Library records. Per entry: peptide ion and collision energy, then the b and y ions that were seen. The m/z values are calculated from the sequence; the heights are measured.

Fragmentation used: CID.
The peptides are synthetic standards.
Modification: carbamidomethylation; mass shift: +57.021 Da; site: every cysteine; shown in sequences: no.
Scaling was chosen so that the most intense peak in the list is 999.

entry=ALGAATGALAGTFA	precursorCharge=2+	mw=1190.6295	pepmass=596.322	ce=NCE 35
237.123   163 [y2], 242.150   22 [b3], 313.187   33 [b4], 338.171   33 [y3], 384.224   250 [b5],
395.193   206 [y4], 466.230   293 [y5], 485.272   130 [b6], 542.293   999 [b7], 579.314   380 [y6],
613.330   174 [b8], 650.351   43 [y7], 707.372   163 [y8], 726.414   293 [b9], 797.452   478 [b10],
808.420   413 [y9], 854.473   76 [b11], 879.457   33 [y10], 950.494   22 [y11], 955.521   304 [b12],
1102.589   22 [b13]

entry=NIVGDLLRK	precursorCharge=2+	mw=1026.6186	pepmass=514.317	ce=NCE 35
228.134   310 [b2], 303.214   40 [y2], 327.203   220 [b3], 351.219   30 [y6 2+], 384.224   20 [b4],
400.753   639 [y7 2+], 416.298   50 [y3], 441.264   20 [b8 2+], 457.295   100 [y8 2+], 499.251   100 [b5],
529.382   220 [y4], 612.335   10 [b6], 644.409   100 [y5], 701.430   699 [y6], 800.499   999 [y7],
881.520   70 [b8]

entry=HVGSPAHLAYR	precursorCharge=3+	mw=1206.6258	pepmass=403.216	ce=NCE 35
147.582   10 [b3 2+], 175.119   60 [y1], 237.135   320 [b2], 239.624   30 [b5 2+], 330.185   579 [y5 2+],
338.182   70 [y2], 343.672   999 [b7 2+], 365.703   20 [y6 2+], 381.188   70 [b4], 409.219   360 [y3],
414.230   390 [y7 2+], 435.733   90 [b9 2+], 457.746   40 [y8 2+], 486.257   629 [y9 2+], 517.264   20 [b10 2+],
522.303   719 [y4], 535.791   380 [y10 2+], 549.278   569 [b6], 659.362   130 [y5], 686.337   30 [b7],
730.399   20 [y6], 827.452   30 [y7]

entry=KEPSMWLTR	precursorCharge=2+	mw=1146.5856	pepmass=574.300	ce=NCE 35
258.145   40 [b2], 276.167   30 [y2], 389.251   60 [y3], 445.731   150 [y7 2+], 510.253   20 [y8 2+],
706.370   30 [y5], 793.403   30 [y6], 872.433   10 [b7], 890.455   999 [y7], 1019.498   200 [y8]

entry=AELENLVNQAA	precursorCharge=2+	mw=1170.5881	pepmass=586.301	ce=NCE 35
201.087   38 [b2], 289.151   38 [y3], 314.171   192 [b3], 403.194   999 [y4], 443.214   141 [b4],
502.262   449 [y5], 557.257   141 [b5], 615.346   128 [y6], 670.341   346 [b6], 729.389   128 [y7],
769.409   884 [b7], 858.432   51 [y8], 883.452   77 [b8], 971.516   38 [y9], 1011.511   141 [b9]

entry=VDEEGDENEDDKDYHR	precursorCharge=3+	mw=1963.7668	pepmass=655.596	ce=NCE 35
215.103   70 [b2], 344.145   40 [b3], 359.685   20 [y5 2+], 417.199   30 [y6 2+], 473.188   70 [b4],
474.712   20 [y7 2+], 475.241   50 [y3], 530.209   10 [b5], 539.233   20 [y8 2+], 590.268   20 [y4],
596.255   70 [y9 2+], 645.236   20 [b6], 660.776   40 [y10 2+], 718.363   80 [y5], 745.774   20 [b13 2+],
746.800   939 [y12 2+], 811.322   460 [y13 2+], 833.390   10 [y6], 875.843   999 [y14 2+], 895.835   20 [b15 2+],
933.356   549 [y15 2+]